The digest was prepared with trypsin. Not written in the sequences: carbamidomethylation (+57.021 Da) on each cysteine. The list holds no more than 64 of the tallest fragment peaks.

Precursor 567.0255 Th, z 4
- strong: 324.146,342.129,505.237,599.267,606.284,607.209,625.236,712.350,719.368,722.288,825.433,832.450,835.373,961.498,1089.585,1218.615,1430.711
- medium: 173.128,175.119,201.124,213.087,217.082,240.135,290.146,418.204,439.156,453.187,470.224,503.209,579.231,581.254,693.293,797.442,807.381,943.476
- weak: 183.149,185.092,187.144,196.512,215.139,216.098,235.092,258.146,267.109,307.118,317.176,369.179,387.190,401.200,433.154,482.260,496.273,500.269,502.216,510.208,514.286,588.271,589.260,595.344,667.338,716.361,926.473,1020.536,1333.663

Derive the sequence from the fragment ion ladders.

The 4+ precursor at m/z 567.0255 corresponds to a neutral mass of 2264.073 Da.

y series from the C-terminal end, starting value H2O + H+ (19.018):
y1 175.119: +156.101 = R
y2 290.146: +115.027 = D
y3 418.204: +128.058 = Q
y4 505.237: +87.033 = S
y5 606.284: +101.047 = T
y6 719.368: +113.084 = L/I
y7 832.450: +113.082 = L/I
y8 961.498: +129.048 = E
y9 1089.585: +128.087 = K
y11 1333.663: +244.078 = a gap that fits D + E, or M(+15.99) + P (order open)
y12 1430.711: +97.048 = P
Subtract the last y ion from the whole peptide (MH+): 834.37 = residues not identified by this step

b fragments, read from the N-terminus, starting with one proton (1.007):
b2 324.146: +323.139 = a gap that fits H + W (order open)
b3 453.187: +129.041 = E
b4 510.208: +57.021 = G
b5 625.236: +115.028 = D
b6 722.288: +97.052 = P
b7 835.373: +113.085 = L/I

Combined: [323.139]EGDPLP[244.078]KELLTSQDR. These steps give only the mass of each gap. Mass does not tell L from I, so L stands for either.

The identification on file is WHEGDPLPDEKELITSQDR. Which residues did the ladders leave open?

323.139 = WH (calculated 323.138)
244.078 = DE (calculated 244.070)
Total: 2264.071 Da calculated, 2264.073 Da from the precursor.

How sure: 99%
Marked peaks: 175.12: y1, 185.09: internal DP-CO, 187.14: internal IT-CO, 213.09: internal DP, 215.14: internal IT, 216.10: internal SQ, 240.14: internal EK-H2O, 258.15: internal EK, 267.11: internal HE, 290.15: y2, 324.15: b2, 342.13: internal PDE, 369.18: internal EKE-H2O, 387.19: internal EKE, 418.20: y3, 439.16: internal HEGD, 453.19: b3, 470.22: internal PDEK, 500.27: internal EKEL, 502.22: internal DEKE, 505.24: y4, 510.21: b4, 588.27: y5-H2O, 589.26: y5-NH3, 599.27: internal PDEKE, 606.28: y5, 625.24: b5, 667.34: y11 2+, 712.35: internal PDEKEL, 719.37: y6, 722.29: b6, 807.38: a7, 832.45: y7, 835.37: b7, 943.48: y8-H2O, 961.50: y8, 1089.59: y9, 1333.66: y11, 1430.71: y12